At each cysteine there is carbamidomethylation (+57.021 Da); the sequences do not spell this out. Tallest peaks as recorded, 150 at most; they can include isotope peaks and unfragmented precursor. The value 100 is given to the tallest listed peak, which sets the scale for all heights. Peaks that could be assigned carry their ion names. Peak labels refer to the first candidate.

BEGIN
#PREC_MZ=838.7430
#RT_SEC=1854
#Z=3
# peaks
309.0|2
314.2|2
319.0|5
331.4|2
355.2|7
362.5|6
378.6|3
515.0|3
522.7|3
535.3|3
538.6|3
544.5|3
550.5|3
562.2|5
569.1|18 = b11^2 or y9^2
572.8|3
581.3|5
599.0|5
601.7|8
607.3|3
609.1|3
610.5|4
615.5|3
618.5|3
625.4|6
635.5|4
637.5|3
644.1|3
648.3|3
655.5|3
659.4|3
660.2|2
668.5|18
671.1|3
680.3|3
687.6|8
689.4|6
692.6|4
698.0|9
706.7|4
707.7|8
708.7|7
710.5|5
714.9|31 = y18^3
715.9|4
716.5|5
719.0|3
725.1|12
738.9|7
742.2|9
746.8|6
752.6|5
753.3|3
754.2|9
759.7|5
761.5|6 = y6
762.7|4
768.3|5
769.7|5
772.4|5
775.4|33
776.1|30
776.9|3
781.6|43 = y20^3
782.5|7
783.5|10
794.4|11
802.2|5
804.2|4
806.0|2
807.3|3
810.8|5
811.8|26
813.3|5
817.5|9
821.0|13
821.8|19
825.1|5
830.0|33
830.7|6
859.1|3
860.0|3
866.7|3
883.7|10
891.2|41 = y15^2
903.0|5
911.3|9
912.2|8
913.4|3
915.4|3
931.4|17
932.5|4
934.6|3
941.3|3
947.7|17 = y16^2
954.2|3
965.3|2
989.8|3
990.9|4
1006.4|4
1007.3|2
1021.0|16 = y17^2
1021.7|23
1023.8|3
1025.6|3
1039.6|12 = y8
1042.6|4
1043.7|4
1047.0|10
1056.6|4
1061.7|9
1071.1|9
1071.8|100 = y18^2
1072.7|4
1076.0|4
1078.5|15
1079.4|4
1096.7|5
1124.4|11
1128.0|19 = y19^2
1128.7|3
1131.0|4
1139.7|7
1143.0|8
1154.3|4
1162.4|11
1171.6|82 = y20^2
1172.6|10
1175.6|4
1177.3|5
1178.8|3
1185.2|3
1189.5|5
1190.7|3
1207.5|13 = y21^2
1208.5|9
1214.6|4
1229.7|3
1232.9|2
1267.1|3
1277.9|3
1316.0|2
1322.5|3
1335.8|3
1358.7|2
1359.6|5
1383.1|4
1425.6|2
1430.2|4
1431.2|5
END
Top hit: TASITM[+15.9949]ISEEGELPYDRPM[+15.9949]LTK
ID confidence: very high, 99%
Chemical formula: C107H176N26O39S2
Precursor mass error: +1.7 ppm
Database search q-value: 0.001
Measured neutral mass: 2513.207 Da

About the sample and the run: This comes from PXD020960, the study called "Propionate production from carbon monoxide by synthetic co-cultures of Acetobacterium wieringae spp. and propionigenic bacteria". Organisms in this study: Acetobacterium wieringae and Anaerotignum neopropionicum DSM 3847. Conditions of this sample: strain: Acetobacterium wieringae strain JM + Anaerotignum neopropionicum DSM 3847; material: cell pellet; treatment: carbon monoxide with 20 mM acetate; medium: basal medium with 1 mM formate, 0.1 g/L yeast extract, 20 mM acetate, CO/N2/CO2 (50:30:20) headspace; time: day 15; extract: SDS lysate, in-gel trypsin digest; fraction: gel slice 1. The enzyme used for digestion was trypsin. Acquired on LTQ Orbitrap with CID. Fragment masses are of low resolution, good to about 0.5 m/z.